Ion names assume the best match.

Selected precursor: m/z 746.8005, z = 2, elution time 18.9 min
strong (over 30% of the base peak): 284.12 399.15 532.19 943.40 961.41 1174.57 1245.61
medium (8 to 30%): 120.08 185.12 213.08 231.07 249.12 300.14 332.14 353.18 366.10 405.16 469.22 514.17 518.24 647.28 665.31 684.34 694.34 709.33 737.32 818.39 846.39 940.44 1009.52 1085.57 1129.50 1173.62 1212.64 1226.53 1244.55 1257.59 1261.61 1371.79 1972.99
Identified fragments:
532.19 y5
846.39 b7
961.41 b8
1129.50 b10
514.17 y5-H2O
518.24 b5-H2O
665.31 b6-H2O
943.40 b8-H2O
1226.53 b11-H2O
818.39 a7
399.15 int(DPAD)
120.08 F immonium
What it could be:
- HPDSVFYDPADDD, 90%
Modifications: none; Elemental formula: C65H85N15O26; Precursor error: +5.0 ppm; Share of listed intensity explained: 43%; Bond coverage: 3 of 12; Measured neutral mass: 1491.586 Da; Residues whose order the peaks leave open: H1-Y7, P9-A10

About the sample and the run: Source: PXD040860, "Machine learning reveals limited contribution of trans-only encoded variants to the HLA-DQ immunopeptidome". Sample organism: Homo sapiens. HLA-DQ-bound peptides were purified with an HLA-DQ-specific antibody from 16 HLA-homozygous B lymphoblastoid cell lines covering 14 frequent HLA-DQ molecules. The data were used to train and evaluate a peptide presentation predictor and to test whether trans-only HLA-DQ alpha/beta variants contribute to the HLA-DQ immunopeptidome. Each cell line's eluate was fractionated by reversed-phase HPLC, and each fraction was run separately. Sample conditions: run type: fraction series; strain: IHW09023; material: HLA-homozygous B lymphoblastoid cells; medium: RPMI with 15% fetal bovine serum and sodium pyruvate; extract: HLA-DQ-bound peptides (SPVL3 antibody affinity eluate); fraction: RP-HPLC fraction 20. The samples were not digested with a protease. These spectra were measured on TripleTOF 5600.